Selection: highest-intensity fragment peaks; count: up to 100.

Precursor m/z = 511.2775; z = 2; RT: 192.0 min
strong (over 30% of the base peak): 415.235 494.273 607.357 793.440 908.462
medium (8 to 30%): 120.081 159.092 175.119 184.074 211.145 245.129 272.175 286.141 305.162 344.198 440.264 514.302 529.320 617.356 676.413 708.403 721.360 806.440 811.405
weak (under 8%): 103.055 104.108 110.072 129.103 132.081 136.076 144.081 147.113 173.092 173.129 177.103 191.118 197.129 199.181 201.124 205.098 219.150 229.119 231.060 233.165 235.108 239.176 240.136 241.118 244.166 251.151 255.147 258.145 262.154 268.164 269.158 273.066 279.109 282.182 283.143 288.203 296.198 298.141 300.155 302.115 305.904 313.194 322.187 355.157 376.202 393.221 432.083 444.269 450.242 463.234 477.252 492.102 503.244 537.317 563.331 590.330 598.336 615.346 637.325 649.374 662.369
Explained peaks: 175.119: y1 | 322.187: y2 | 393.221: y3 | 494.273: y4 | 607.357: y5 | 793.440: y6 | 908.462: y7 | 229.119: b2 | 305.162: y2-17 | 376.202: y3-17 | 590.330: y5-17 | 201.124: a2 | 173.092: TA internal | 302.115: DW internal | 120.081: immonium F | 159.092: immonium W
Top candidate: LDWITAFR - 99%
Mods: none
Calculated monoisotopic mass: 1020.5393 Da
Explained intensity: 53%
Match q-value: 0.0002
Measured neutral mass: 1020.540 Da
Order taken from the database: none

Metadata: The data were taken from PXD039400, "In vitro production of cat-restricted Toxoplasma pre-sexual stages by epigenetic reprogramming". The study's record names Homo sapiens and Toxoplasma gondii RH. Experimental condition: strain: RH AP2XII-1 mAID / AP2XI-2 mAID; material: infected human foreskin fibroblast cells; genotype: AP2XII-1 and AP2XI-2 conditional double knockdown (auxin-inducible degron); treatment: indole-3-acetic acid (AP2 depletion); time: 48 h; medium: DMEM with 10% fetal bovine serum. Cleaved with trypsin. Instrument: Q Exactive HF.